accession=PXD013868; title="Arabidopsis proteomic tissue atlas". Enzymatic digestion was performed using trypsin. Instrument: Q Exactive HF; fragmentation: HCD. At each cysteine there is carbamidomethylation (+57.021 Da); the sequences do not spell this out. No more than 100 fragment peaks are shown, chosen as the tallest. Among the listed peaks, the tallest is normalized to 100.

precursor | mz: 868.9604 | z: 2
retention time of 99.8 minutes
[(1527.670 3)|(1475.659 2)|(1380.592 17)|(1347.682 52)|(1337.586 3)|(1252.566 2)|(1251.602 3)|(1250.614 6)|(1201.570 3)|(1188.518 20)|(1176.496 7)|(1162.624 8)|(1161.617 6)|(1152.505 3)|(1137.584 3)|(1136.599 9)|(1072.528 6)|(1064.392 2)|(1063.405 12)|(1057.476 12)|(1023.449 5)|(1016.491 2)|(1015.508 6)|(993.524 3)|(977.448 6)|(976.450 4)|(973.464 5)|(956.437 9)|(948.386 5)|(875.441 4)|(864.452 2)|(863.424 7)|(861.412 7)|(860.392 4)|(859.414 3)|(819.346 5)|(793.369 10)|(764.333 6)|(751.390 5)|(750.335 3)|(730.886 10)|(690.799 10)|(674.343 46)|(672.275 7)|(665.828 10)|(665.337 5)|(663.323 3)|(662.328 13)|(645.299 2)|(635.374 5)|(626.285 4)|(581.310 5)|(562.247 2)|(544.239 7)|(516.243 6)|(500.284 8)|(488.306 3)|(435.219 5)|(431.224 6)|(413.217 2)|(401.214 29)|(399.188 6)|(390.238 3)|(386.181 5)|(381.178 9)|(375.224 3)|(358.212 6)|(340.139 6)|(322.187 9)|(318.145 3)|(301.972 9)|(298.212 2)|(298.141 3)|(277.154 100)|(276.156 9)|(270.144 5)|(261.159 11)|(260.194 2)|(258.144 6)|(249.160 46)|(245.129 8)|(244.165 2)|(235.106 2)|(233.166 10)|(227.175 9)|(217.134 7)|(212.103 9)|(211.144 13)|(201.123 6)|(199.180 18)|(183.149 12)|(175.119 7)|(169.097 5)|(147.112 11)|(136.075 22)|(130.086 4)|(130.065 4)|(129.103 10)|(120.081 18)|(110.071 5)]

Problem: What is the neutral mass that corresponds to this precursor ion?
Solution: 1735.906 Da, which is the difference m/z − 1.00728 multiplied by 2.

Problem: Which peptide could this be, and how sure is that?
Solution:
* YLIPNGSDELFLVEK (prob. 0.99)

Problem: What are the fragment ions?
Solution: 120.081 is imm. F, 129.103 is y1-H2O, 130.086 is y1-NH3, 136.075 is imm. Y, 147.112 is y1, 199.180 is internal LI-CO, 212.103 is internal PN, 227.175 is internal LI, 233.166 is internal LF-CO, 249.160 is a2, 258.144 is y2-H2O, 261.159 is internal LF, 276.156 is y2, 277.154 is b2, 375.224 is y3, 390.238 is b3, 488.306 is y4, 635.374 is y5, 665.337 is y12-H2O 2+, 665.828 is y12-NH3 2+, 674.343 is y12 2+, 730.886 is y13 2+, 1250.614 is y11, 1347.682 is y12
Likely co-fragmented peptide: LPFPMECLYADPER (2+, m/z 869.40): 175.119 is y1, 211.144 is b2, 358.212 is b3, 401.214 is y3, 516.243 is y4, 863.424 is y7, 1023.449 is y8, 1152.505 is y9, 1337.586 is b11, 1380.592 is y11, 1527.670 is y12